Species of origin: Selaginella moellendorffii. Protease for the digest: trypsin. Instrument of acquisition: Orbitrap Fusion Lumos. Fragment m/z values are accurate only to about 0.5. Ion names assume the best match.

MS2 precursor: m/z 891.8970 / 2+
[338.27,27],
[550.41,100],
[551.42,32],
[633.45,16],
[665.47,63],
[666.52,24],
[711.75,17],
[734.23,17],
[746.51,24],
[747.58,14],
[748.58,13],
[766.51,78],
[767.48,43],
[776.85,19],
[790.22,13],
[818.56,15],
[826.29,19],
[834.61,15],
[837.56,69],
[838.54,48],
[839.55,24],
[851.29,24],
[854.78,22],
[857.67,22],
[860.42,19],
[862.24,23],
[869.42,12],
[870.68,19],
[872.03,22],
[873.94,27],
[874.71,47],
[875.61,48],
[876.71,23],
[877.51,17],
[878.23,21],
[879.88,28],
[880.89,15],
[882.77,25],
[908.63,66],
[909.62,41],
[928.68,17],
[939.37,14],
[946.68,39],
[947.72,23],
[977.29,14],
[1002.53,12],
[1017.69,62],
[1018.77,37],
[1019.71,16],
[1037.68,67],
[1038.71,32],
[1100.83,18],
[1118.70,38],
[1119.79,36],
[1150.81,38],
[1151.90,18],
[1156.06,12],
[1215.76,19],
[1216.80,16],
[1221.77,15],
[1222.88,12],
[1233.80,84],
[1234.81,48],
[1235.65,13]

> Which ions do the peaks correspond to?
{"y2": 338.27, "y4": 550.41, "y5": 665.47, "y6": 766.51, "y7": 837.56, "y8": 908.63, "y9": 1037.68, "y10": 1150.81, "y11": 1221.77, "y14++": 790.22, "b6": 633.45, "b7": 746.51, "b8": 875.61, "b9": 946.68, "b10": 1017.69, "b11": 1118.70, "b12": 1233.80, "b8-H2O": 857.67, "b9-H2O": 928.68, "b12-H2O": 1215.76, "y4 iso1": 551.42, "y5 iso1": 666.52, "b7 iso1": 747.58, "y6 iso1": 767.48, "b8 iso1": 876.71, "y8 iso1": 909.62, "b9 iso1": 947.72, "b10 iso1": 1018.77, "y9 iso1": 1038.71, "y10 iso1": 1151.90, "b12-H2O iso1": 1216.80, "y11 iso1": 1222.88, "b12 iso1": 1234.81}

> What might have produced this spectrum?
GM[Oxidation]LEDALEAATDPDYR
Confidence: confident

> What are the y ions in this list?
y2, y4, y5, y6, y7, y8, y9, y10, y11 and y14.

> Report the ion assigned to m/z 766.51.
The peak at m/z 766.51 belongs to y6, i.e. the last 6 residues (TDPDYR), charge 1+.